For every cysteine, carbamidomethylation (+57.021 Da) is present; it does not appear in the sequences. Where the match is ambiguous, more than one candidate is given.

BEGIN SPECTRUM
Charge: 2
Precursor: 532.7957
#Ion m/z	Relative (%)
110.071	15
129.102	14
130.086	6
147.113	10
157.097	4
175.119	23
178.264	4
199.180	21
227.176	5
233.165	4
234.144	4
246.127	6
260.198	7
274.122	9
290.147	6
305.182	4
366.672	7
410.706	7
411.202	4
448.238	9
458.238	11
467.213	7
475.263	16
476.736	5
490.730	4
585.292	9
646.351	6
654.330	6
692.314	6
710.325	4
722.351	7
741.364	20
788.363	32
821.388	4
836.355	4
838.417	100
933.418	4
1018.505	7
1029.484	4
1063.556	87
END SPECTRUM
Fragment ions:
mz,ion
110.071,immonium H
129.102,y1-H2O
130.086,y1-NH3
147.113,y1
199.180,a2
227.176,b2
410.706,y7-H2O²⁺
411.202,y7-NH3²⁺
654.330,y5
692.314,PSNQQH internal
741.364,y6
821.388,y7-NH3
838.417,y7
Candidate: LLPSNQQHK
Match confidence: 0.98
Molecular formula: C46H77N15O14
Theoretical neutral mass: 1063.5774 Da
Intensity explained: 43%
Backbone bonds with an ion: 4 of 8
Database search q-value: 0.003
Observed mass: 1063.577 Da

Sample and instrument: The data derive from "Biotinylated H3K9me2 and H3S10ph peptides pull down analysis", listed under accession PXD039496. Taxon: Mus musculus. Sample details: strain: EGFP-SSC cell line; material: spermatogonial stem cell lysate; treatment: H3S10ph peptide bait; time: 48 h differentiation co-culture; extract: biotin-streptavidin peptide pull-down, on-bead digest. Peptides were produced with trypsin as the protease. Mass spectrometer: Orbitrap Fusion Lumos. Where isotope peaks gave a fragment's charge, it was converted to its singly charged m/z.